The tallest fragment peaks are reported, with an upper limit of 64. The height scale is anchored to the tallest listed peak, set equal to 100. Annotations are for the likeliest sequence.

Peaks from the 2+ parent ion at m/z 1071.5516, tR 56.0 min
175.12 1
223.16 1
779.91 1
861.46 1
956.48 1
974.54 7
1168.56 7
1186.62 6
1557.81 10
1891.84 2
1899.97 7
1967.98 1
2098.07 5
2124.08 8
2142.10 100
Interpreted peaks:
| m/z | ion |
|---|---|
| 175.12 | y1 +R |
| 861.46 | y8 |
| 974.54 | y9 +L |
| 1186.62 | y11 +PD |
| 1557.81 | y14 +TNR |
| 1899.97 | y17 +LND |
| 956.48 | b8 |
| 1168.56 | b10 +PD |
| 1967.98 | b18 |
| 2142.10 | prec |
Peptide candidates:
#1 IELNDTNRPDLWSTAGLAR - 90%
Formula: C92H148N28O31
Error: +1.0 ppm
Bond coverage: 6 of 18
Neutral mass: 2141.089 Da

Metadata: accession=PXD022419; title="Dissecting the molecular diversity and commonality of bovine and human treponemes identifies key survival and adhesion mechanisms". Proteins were proteolysed with trypsin. Mass spectrometer used: Q Exactive.